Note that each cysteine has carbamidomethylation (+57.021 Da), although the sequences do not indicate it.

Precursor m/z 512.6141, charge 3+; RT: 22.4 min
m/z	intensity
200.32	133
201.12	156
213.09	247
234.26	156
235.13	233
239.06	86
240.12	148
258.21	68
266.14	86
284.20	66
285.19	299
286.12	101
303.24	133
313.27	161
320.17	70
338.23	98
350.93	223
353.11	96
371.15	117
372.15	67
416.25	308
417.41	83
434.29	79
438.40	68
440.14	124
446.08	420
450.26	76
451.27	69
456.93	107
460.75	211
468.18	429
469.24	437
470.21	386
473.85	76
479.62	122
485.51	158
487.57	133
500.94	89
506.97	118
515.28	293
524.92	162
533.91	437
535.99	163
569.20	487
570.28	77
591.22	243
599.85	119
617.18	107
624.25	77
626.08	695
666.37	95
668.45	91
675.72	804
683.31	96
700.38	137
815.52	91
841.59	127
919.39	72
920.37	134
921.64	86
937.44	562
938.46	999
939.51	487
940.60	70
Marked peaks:
y2 +KR 303.24
y3 +I 416.25
y4 +V 515.28
y4++ 258.21
y6 +GQ 700.38
y6++ 350.93
y7 +D 815.52
y8++ +P 456.93
y9++ +G 485.51
y10++ +T 535.99
y11++ +Q 599.85
y12++ +H 668.45
y12+++ 446.08
b2 +VT 201.12
b3 +H 338.23
b5++ +QT 284.20
b6 +G 624.25
b12++ 617.18
y2-H2O 285.19
y6-NH3 683.31
b3-H2O 320.17
p-H2O+++ 506.97
y3 13C 417.41
Sequences that fit:
1) VTHQTGPDGQVIKR, probability 99%
Chemical formula: C65H110N22O21; Theoretical neutral mass: 1534.8216 Da; Backbone bonds with an ion: 10 of 13; Source protein: Succinate--CoA ligase [ADP-forming] subunit beta (sucC, P80886); Location: 82-95; Taxon: Bacillus subtilis; Neutral mass: 1534.820 Da; Stretches of unproven order: V1-T2, G9-Q10, K13-R14

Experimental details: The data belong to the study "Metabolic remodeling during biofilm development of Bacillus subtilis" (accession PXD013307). The sample derives from Bacillus subtilis subsp. subtilis NCIB 3610 = ATCC 6051 = DSM 10. Sample conditions: strain: NCIB 3610; material: pellicle biofilm cells; time: 28 h. The proteins had been digested by trypsin. Tandem mass spectra were obtained by HCD. Fragment masses are of low resolution, good to about 0.5 m/z.